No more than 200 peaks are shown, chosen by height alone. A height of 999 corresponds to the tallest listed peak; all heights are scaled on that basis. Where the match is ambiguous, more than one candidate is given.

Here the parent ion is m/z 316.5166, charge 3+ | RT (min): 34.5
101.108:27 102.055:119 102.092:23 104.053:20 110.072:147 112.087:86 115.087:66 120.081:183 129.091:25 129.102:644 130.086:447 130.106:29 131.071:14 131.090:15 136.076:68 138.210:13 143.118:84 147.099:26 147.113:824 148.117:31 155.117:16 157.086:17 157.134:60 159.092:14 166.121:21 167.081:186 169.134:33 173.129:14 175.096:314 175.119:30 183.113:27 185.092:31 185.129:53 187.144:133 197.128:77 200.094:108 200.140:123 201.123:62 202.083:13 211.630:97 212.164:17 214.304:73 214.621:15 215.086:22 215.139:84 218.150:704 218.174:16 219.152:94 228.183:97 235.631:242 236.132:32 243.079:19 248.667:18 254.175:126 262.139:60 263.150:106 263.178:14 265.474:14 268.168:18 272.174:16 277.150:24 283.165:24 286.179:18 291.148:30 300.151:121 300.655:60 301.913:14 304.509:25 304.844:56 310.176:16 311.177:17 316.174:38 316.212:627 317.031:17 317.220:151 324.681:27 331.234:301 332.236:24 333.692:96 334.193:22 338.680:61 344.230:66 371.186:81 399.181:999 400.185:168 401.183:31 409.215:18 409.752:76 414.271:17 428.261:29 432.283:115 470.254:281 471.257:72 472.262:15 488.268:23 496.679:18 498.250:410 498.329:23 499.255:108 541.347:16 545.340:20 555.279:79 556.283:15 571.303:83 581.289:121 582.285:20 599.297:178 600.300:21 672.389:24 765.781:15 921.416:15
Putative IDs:
* EMRVTLAK - 0.99
Modifications: none | Formula: C40H74N12O12S | Protein match: Cytoplasmic dynein 1 heavy chain 1 (Dync1h1, Q9JHU4) | Position in protein: 1706-1713 | Species: Mus musculus | Stretches of unproven order: R3-V4
Assignments:
399.181 b3-H2O
147.113 y1
218.150 y2
129.102 y1-H2O
130.086 y1-NH3
498.250 b4-H2O
331.234 y3
599.297 b5-H2O
400.185 b3-H2O M+1
187.144 internal TL-CO
200.140 y2-H2O
300.151 b5-H2O^2
102.055 a1
432.283 y4
499.255 b4-H2O M+1
200.094 b3-H2O^2
219.152 y2 M+1
112.087 Imm-R-NH3
215.139 internal TL
197.128 internal TL-H2O
409.752 y7^2
344.230 y6^2
201.123 y2-NH3
300.655 b5-H2O^2 M+1
157.134 internal LA-CO
185.129 internal LA
148.117 y1 M+1
130.106 y1-H2O M+1
101.108 Imm-K
332.236 y3 M+1
488.268 internal MRVT
600.300 b5-H2O M+1
166.121 y3^2
104.053 Imm-M
243.079 b2-H2O
414.271 y4-H2O
131.090 y1-NH3 M+1

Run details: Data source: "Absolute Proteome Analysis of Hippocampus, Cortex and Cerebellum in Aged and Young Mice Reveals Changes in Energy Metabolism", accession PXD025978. Sample origin: Mus musculus. The digest was prepared with trypsin. The mass spectrometer used was Q Exactive HF, with HCD as the fragmentation method.